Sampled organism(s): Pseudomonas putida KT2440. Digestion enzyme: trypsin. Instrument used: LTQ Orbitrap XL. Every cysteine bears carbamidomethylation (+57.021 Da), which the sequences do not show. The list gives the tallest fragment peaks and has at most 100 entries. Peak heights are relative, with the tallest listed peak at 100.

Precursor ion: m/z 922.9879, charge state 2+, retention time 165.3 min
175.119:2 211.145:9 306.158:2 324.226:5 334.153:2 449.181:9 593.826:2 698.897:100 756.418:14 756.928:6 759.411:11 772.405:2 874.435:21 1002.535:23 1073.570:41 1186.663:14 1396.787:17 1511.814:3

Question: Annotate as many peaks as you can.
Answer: 175.119 [y1 +R], 759.411 [y7], 874.435 [y8 +D], 1002.535 [y9 +K], 1073.570 [y10 +A], 1186.663 [y11 +L], 593.826 [y11 2+], 1396.787 [y13 +PL], 698.897 [y13 2+], 1511.814 [y14 +D], 756.418 [y14 2+], 334.153 [b2 +FW], 449.181 [b3 +D], 772.405 [b6 +PLL], 306.158 [a2], 211.145 [PL internal], 324.226 [PLL internal]

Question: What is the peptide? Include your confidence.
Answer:
* FWDPLLAKDTNGALQR (0.99)

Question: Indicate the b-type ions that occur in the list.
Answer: b2, b3 and b6.

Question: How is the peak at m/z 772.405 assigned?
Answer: The ion at m/z 772.405 is b6, corresponding to the first 6 residues (FWDPLL), charge 1+.